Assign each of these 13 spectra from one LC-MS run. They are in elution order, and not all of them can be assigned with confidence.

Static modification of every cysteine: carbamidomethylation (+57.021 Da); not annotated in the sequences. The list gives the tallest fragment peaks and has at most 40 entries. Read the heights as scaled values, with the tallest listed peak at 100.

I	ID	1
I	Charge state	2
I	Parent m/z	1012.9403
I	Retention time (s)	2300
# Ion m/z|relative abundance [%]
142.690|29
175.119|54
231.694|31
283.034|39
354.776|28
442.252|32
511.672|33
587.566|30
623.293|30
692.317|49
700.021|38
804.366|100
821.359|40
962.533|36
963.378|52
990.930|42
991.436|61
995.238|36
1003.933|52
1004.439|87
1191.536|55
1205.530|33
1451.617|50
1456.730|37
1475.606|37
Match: TSNDRMEEAAVECSGNVR
Estimated confidence: 90%
Lower-ranked matches: n/a
Share of listed intensity explained: 52%
Bond coverage: 7 of 17
Organism: Sparus aurata
Peak annotations: 175.119: y(1), 692.317: y(6), 821.359: y(7), 1191.536: y(11), 1451.617: y(13), 804.366: y(14)^2, 963.378: b(8), 1475.606: b(13)-H2O, 1003.933: parent-H2O^2, 1004.439: parent-NH3^2

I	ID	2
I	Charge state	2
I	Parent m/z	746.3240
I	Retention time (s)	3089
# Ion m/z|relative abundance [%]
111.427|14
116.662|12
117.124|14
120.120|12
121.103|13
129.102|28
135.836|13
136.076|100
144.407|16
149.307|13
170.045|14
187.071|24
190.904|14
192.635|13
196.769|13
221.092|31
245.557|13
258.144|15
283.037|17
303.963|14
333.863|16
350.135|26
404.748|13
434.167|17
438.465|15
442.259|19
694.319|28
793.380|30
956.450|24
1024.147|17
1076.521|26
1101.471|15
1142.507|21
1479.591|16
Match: ADYGEYVCTATNK
Estimated confidence: 90%
Lower-ranked matches: n/a
Share of listed intensity explained: 41%
Bond coverage: 5 of 12
Organism: Sparus aurata
Peak annotations: 694.319: y(6), 793.380: y(7), 956.450: y(8), 1142.507: y(10), 187.071: b(2), 350.135: b(3), 129.102: y(1)-H2O, 136.076: Imm-Y

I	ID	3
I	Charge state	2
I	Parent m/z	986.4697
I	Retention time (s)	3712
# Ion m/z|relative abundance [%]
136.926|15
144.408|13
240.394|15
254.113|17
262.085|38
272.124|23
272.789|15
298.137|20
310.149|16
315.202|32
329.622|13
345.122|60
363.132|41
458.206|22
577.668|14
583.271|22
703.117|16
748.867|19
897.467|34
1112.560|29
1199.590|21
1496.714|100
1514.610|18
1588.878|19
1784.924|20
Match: TCTLPEASGSAPQEIDPAK
Estimated confidence: 90%
Lower-ranked matches: n/a
Share of listed intensity explained: 67%
Bond coverage: 7 of 18
Organism: Sparus aurata
Peak annotations: 315.202: y(3), 897.467: y(8), 1112.560: y(11), 1199.590: y(12), 1496.714: y(15), 748.867: y(15)^2, 262.085: b(2), 363.132: b(3), 345.122: b(3)-H2O, 458.206: b(4)-H2O, 298.137: int. PEA, 583.271: int. PQEID

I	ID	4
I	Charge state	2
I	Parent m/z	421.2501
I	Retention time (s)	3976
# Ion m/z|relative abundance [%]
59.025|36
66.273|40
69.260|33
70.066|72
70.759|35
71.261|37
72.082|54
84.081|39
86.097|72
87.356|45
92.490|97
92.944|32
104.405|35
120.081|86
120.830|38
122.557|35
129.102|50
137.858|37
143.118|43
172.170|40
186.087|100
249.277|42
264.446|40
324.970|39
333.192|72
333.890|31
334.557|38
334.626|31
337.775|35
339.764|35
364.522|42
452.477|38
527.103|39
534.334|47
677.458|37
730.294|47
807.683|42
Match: ANIPIWK
Estimated confidence: 80%
Lower-ranked matches: something unlisted (20%)
Peak annotations: 333.192: y(2), 186.087: b(2), 129.102: y(1)-H2O, 70.066: Imm-P, 84.081: Imm-K-NH3, 86.097: Imm-L/I

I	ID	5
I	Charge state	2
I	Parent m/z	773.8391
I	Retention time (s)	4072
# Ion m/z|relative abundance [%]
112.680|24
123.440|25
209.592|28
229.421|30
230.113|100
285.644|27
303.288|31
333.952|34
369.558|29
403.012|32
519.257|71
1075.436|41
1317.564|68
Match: TQLEYDYDGPSMK
Estimated confidence: 90%
Lower-ranked matches: n/a
Share of listed intensity explained: 52%
Bond coverage: 3 of 12
Organism: Sparus aurata
Peak annotations: 519.257: y(5), 1075.436: y(9), 1317.564: y(11), 230.113: b(2)

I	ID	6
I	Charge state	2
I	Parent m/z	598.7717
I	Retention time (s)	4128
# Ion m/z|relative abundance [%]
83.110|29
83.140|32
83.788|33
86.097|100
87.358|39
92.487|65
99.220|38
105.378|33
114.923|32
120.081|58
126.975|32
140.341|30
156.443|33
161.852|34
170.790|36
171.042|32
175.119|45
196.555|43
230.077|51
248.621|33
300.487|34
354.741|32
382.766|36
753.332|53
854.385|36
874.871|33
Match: NDLTDGFVCR
Estimated confidence: 90%
Lower-ranked matches: n/a
Share of listed intensity explained: 33%
Bond coverage: 4 of 9
Peak annotations: 175.119: y(1), 753.332: y(6), 854.385: y(7), 230.077: b(2), 86.097: Imm-L/I, 120.081: Imm-F

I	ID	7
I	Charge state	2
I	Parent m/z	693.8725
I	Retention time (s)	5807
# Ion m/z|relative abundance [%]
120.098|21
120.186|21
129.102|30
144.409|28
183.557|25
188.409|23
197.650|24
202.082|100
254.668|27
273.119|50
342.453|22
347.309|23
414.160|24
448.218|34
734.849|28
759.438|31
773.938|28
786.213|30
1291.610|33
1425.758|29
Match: SNALNQVVLWDK
Estimated confidence: 90%
Lower-ranked matches: n/a
Share of listed intensity explained: 39%
Bond coverage: 4 of 11
Organism: Sparus aurata
Peak annotations: 448.218: y(3), 759.438: y(6), 202.082: b(2), 273.119: b(3), 129.102: y(1)-H2O

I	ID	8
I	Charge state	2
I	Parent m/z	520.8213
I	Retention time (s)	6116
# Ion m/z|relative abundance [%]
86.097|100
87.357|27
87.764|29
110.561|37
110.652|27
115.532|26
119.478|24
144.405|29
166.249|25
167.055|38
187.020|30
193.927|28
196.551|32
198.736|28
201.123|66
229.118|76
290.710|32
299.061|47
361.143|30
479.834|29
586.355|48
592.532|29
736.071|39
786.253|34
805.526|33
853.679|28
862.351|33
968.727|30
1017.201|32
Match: DLLLPTLQK
Estimated confidence: 90%
Lower-ranked matches: n/a
Share of listed intensity explained: 27%
Bond coverage: 2 of 8
Organism: Sparus aurata
Peak annotations: 586.355: y(5), 229.118: b(2), 201.123: a(2), 86.097: Imm-L/I

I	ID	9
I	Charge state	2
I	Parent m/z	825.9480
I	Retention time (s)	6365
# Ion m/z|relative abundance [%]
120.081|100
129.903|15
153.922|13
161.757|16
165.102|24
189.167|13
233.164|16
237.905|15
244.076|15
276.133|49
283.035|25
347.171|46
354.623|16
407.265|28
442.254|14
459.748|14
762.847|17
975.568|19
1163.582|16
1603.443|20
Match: FQALESGANNVIFIK
Estimated confidence: 90%
Lower-ranked matches: n/a
Share of listed intensity explained: 49%
Bond coverage: 4 of 14
Organism: Sparus aurata
Peak annotations: 407.265: y(3), 975.568: y(9), 276.133: b(2), 347.171: b(3), 120.081: Imm-F

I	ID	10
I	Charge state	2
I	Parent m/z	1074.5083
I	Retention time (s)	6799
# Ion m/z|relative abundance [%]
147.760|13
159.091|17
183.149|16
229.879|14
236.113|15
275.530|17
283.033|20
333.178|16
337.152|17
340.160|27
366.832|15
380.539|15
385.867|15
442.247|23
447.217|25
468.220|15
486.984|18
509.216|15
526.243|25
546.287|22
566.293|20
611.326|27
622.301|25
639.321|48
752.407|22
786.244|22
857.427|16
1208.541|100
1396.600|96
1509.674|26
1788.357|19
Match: LPGGQWIGMPEGYTDVNGEK
Estimated confidence: 90%
Lower-ranked matches: n/a
Share of listed intensity explained: 60%
Bond coverage: 6 of 19
Organism: Sparus aurata
Peak annotations: 333.178: y(3), 447.217: y(4), 546.287: y(5), 1208.541: y(11), 1396.600: y(13), 1509.674: y(14), 639.321: b(6), 752.407: b(7), 622.301: b(6)-NH3, 183.149: a(2), 611.326: a(6), 340.160: int. PGGQ, 159.091: Imm-W

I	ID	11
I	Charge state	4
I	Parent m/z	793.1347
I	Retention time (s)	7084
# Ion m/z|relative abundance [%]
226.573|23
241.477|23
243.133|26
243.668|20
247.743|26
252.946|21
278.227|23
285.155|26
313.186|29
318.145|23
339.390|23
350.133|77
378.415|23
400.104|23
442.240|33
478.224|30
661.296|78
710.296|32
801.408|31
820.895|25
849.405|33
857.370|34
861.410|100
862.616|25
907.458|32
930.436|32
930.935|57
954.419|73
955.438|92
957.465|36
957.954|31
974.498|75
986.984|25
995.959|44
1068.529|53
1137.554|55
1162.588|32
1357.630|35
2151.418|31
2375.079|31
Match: LGNPSKNDEIIEYGPFRDVAPFSEDTMK
Estimated confidence: 90%
Lower-ranked matches: n/a
Share of listed intensity explained: 41%
Bond coverage: 7 of 27
Organism: Sparus aurata
Peak annotations: 710.296: y(6), 857.370: y(7), 954.419: y(8), 930.436: y(16)^2, 285.155: b(3), 955.438: b(9), 478.224: b(9)^2, 1068.529: b(10), 957.465: b(17)-NH3^2, 313.186: int. PSK, 318.145: int. YGP, 350.133: int. EYG, 442.240: int. RDVA, 930.935: y(16)^2+i

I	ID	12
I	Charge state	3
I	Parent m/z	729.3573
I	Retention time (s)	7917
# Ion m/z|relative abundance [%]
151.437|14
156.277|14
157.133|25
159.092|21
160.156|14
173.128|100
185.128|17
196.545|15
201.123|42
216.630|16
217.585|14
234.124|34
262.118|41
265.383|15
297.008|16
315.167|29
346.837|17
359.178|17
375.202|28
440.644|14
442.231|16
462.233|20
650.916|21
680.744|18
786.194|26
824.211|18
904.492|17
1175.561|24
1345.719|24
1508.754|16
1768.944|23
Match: TVNFIMGFTDSDAYNHILK
Estimated confidence: 60%
Lower-ranked matches: something unlisted (40%)
Peak annotations: 1175.561: y(10), 201.123: b(2), 315.167: b(3), 462.233: b(4), 173.128: a(2), 375.202: int. NFI

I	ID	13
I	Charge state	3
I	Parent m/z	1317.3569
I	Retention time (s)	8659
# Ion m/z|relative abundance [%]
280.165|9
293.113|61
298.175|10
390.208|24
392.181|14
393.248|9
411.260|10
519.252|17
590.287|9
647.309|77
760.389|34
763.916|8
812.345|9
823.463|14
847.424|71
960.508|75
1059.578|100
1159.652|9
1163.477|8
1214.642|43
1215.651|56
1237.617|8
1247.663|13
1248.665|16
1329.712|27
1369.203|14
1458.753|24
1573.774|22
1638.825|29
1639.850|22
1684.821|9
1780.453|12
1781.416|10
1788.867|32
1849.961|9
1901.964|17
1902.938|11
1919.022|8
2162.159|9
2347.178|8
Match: YEVPDVLIREPPTEPLSLLSQDENGVVLSLGAESQR
Estimated confidence: 99%
Lower-ranked matches: n/a
Share of listed intensity explained: 80%
Bond coverage: 18 of 35
Organism: Sparus aurata
Peak annotations: 390.208: y(3), 519.252: y(4), 590.287: y(5), 647.309: y(6), 760.389: y(7), 847.424: y(8), 960.508: y(9), 1059.578: y(10), 1215.651: y(12), 1329.712: y(13), 1458.753: y(14), 1573.774: y(15), 1788.867: y(17), 1901.964: y(18), 293.113: b(2), 392.181: b(3), 1214.642: b(10), 1638.825: b(14), 2162.159: b(19), 1684.821: y(16)-NH3, 280.165: int. PLS-H2O, 298.175: int. PLS, 411.260: int. PLSL

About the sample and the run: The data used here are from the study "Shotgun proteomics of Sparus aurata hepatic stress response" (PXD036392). Sampled organism(s): Sparus aurata. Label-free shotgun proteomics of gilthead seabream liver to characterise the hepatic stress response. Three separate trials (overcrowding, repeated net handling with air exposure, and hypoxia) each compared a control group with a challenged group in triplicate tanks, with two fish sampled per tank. Sample details: material: liver; trial: net handling; time: 45 days. The peptides come from proteins digested with trypsin. Instrument used: Q Exactive.